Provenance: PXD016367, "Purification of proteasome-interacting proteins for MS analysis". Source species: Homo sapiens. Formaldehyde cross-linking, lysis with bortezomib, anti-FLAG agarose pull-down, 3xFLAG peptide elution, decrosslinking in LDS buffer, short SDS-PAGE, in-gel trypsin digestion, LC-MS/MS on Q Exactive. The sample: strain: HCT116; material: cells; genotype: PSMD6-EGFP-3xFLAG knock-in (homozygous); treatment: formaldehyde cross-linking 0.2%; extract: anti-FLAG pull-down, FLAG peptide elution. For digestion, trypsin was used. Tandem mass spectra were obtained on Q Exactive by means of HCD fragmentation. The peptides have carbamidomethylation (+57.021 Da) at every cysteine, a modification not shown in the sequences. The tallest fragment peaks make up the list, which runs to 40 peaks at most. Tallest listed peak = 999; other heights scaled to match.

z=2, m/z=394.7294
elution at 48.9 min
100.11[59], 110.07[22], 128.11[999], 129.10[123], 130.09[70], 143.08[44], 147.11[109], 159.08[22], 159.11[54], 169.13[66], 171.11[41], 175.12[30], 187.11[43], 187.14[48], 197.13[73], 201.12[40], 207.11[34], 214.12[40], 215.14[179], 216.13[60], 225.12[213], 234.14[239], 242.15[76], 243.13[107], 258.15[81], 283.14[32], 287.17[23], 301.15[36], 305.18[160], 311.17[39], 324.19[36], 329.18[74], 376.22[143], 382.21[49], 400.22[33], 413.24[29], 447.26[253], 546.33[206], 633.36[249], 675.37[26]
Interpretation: [+42.0106]-ISVAAASK, probability 85%
Elemental formula: C34H61N9O12
Calculated mass: 787.4440 Da
Matched intensity: 87%
Bonds covered: 7 of 7
Source protein: Proteasome subunit beta type-5 (PSMB5, P28074)
Protein positions: 133-140
Neutral mass: 787.444 Da
Annotation:
- 128.11: a1
- 129.10: y1-H2O
- 130.09: y1-NH3
- 143.08: internal AA
- 147.11: y1
- 159.08: internal AS
- 159.11: internal SV-CO
- 171.11: internal VA
- 187.11: internal SV
- 214.12: internal AAA
- 215.14: a2
- 216.13: y2-H2O
- 225.12: b2-H2O
- 234.14: y2
- 242.15: internal VAA
- 243.13: b2
- 258.15: internal SVA
- 287.17: y3-H2O
- 301.15: internal AAAS
- 305.18: y3
- 324.19: b3-H2O
- 329.18: internal SVAA
- 376.22: y4
- 413.24: b4
- 447.26: y5
- 546.33: y6
- 633.36: y7